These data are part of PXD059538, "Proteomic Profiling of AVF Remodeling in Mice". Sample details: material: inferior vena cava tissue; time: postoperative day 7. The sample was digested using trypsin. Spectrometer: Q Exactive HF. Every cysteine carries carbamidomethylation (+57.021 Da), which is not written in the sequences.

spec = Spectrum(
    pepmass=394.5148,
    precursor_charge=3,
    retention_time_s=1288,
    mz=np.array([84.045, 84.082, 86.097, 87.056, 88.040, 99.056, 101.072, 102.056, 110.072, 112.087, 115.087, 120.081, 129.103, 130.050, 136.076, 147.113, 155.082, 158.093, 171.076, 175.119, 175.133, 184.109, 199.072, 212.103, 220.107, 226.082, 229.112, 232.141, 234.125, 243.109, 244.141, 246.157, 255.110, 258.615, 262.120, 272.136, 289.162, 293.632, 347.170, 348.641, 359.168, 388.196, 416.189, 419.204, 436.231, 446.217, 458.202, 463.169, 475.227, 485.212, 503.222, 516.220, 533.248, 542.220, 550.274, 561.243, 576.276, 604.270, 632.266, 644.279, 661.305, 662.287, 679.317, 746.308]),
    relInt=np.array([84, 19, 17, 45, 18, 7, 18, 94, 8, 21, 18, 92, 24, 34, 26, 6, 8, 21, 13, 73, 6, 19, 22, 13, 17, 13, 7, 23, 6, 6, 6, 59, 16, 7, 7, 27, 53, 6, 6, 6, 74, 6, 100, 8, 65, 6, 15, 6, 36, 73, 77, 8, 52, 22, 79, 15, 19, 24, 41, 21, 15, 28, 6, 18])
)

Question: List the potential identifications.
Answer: RSDGSENFNR (99%)

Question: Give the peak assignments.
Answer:
84.045 → imm(E-H2O)
87.056 → imm(N)
88.040 → imm(D)
102.056 → imm(E)
112.087 → imm(R-NH3)
120.081 → imm(F)
158.093 → y1-NH3+
175.119 → y1+
234.125 → internal-NF-CO
243.109 → b5-H2O++
244.141 → b2+
262.120 → internal-NF
272.136 → y2-NH3+
289.162 → y2+
359.168 → b3+
388.196 → a4+
416.189 → b4+
419.204 → y3-NH3+
436.231 → y3+
475.227 → a5+
485.212 → b5-H2O+
503.222 → b5+
533.248 → y4-NH3+
550.274 → y4+
604.270 → a6+
632.266 → b6+
661.305 → y5-H2O+
662.287 → y5-NH3+
679.317 → y5+
746.308 → b7+

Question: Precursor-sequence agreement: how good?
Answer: Theoretical m/z = 394.5146, thus error = +0.4 ppm.

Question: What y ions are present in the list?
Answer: y1, y2, y3, y4 and y5.

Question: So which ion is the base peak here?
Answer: The peak at m/z 416.189 belongs to b4+, i.e. the first 4 residues (RSDG), charge 1+.